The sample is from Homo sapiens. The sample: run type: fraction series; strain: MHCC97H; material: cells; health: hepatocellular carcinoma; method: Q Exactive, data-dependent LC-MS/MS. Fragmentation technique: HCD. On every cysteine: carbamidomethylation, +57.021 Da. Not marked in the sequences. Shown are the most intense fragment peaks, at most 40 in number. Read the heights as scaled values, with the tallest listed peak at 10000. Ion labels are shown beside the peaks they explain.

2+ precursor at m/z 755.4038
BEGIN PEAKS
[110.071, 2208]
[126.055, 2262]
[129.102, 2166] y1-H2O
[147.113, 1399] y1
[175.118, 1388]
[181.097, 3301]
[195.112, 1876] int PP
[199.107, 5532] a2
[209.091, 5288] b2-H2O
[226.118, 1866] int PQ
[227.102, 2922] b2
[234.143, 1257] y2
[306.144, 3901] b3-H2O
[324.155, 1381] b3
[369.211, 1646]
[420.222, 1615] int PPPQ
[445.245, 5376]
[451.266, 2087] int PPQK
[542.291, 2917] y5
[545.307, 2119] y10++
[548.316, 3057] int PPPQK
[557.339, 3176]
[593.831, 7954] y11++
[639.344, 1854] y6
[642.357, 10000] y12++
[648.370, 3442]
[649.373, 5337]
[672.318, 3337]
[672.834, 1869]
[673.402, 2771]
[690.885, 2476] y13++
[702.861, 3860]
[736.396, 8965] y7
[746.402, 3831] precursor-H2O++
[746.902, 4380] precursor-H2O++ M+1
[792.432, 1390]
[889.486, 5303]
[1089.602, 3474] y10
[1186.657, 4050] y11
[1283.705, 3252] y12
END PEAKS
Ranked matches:
#1 EPPPPQKPPPPNSK	very strong
Mods: none; Formula: C69H108N18O20; Monoisotopic mass: 1508.7987 Da; Backbone bonds with an ion: 9 of 13